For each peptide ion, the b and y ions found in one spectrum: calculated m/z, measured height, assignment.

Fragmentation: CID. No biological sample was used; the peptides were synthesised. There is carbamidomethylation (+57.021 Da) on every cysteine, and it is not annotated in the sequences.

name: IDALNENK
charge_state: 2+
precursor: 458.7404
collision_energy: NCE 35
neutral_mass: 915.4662
ions:
  147.113: 4  # y1
  229.118: 30  # b2
  261.156: 7  # y2
  300.155: 8  # b3
  309.166: 1  # y5++
  344.685: 5  # y6++
  390.198: 4  # y3
  402.198: 9  # y7++
  413.239: 2  # b4
  527.282: 1  # b5
  617.325: 16  # y5
  656.325: 10  # b6
  688.362: 100  # y6
  770.368: 7  # b7
  803.389: 2  # y7

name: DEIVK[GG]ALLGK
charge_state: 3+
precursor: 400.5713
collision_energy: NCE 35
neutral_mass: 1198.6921
ions:
  147.113: 3  # y1
  204.134: 14  # y2
  215.655: 1  # y4++
  245.077: 36  # b2
  251.173: 3  # y5++
  317.218: 39  # y3
  350.187: 17  # b5++
  358.161: 24  # b3
  372.242: 79  # y6++
  385.706: 13  # b6++
  421.777: 45  # y7++
  430.302: 21  # y4
  442.248: 13  # b7++
  457.229: 21  # b4
  478.319: 100  # y8++
  498.790: 12  # b8++
  501.340: 29  # y5
  527.301: 1  # b9++
  542.840: 16  # y9++
  770.404: 1  # b6

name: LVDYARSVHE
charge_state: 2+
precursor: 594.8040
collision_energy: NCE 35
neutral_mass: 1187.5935
ions:
  213.160: 5  # b2
  285.119: 18  # y2
  314.164: 3  # y5++
  328.187: 4  # b3
  349.683: 2  # y6++
  359.698: 2  # b6++
  384.188: 2  # y3
  403.214: 3  # b7++
  431.214: 27  # y7++
  452.748: 4  # b8++
  471.220: 4  # y4
  488.728: 40  # y8++
  491.250: 5  # b4
  521.277: 100  # b9++
  538.262: 15  # y9++
  562.287: 18  # b5
  627.321: 9  # y5
  698.358: 11  # y6
  718.388: 4  # b6
  805.420: 2  # b7
  861.421: 15  # y7
  904.489: 54  # b8
  976.448: 42  # y8
  1041.548: 3  # b9
  1075.517: 2  # y9

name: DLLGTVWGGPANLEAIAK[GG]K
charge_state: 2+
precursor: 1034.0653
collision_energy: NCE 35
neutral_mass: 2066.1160
ions:
  342.202: 2  # b3
  389.251: 7  # y2
  399.224: 2  # b4
  460.288: 21  # y3
  500.271: 4  # b5
  536.311: 4  # y9++
  573.372: 9  # y4
  584.838: 1  # y10++
  599.340: 7  # b6
  613.349: 2  # y11++
  641.859: 2  # y12++
  644.409: 14  # y5
  734.899: 8  # y13++
  773.452: 10  # y6
  784.433: 4  # y14++
  785.419: 17  # b7
  834.957: 3  # y15++
  842.441: 10  # b8
  863.468: 13  # y16++
  886.536: 10  # y7
  899.462: 8  # b9
  920.010: 9  # y17++
  961.013: 4  # b18++
  976.552: 14  # y18++
  1000.579: 12  # y8
  1067.552: 1  # b11
  1071.616: 3  # y9
  1168.668: 40  # y10
  1181.595: 2  # b12
  1225.690: 47  # y11
  1282.711: 100  # y12
  1294.679: 4  # b13
  1423.722: 3  # b14
  1468.791: 93  # y13
  1494.759: 2  # b15
  1567.859: 10  # y14
  1607.843: 5  # b16
  1668.907: 1  # y15
  1678.880: 2  # b17
  1725.928: 2  # y16

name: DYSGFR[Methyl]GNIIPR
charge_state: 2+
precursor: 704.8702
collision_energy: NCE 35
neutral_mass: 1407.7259
ions:
  272.172: 4  # y2
  385.256: 2  # y3
  493.798: 1  # y8++
  498.340: 2  # y4
  522.309: 1  # y9++
  565.825: 2  # y10++
  570.219: 1  # b5
  612.383: 2  # y5
  647.357: 100  # y11++
  669.404: 9  # y6
  740.336: 2  # b6
  1024.485: 2  # b9
  1137.569: 9  # b10
  1234.621: 1  # b11

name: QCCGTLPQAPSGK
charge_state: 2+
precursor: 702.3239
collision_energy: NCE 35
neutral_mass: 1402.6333
ions:
  289.096: 2  # b2
  388.219: 20  # y4
  449.127: 11  # b3
  459.256: 9  # y5
  506.149: 2  # b4
  558.279: 3  # y11++
  607.196: 2  # b5
  638.295: 6  # y12++
  684.367: 100  # y7
  720.280: 8  # b6
  797.452: 12  # y8
  898.499: 3  # y9
  945.392: 2  # b8
  955.521: 6  # y10
  1016.429: 8  # b9
  1115.551: 6  # y11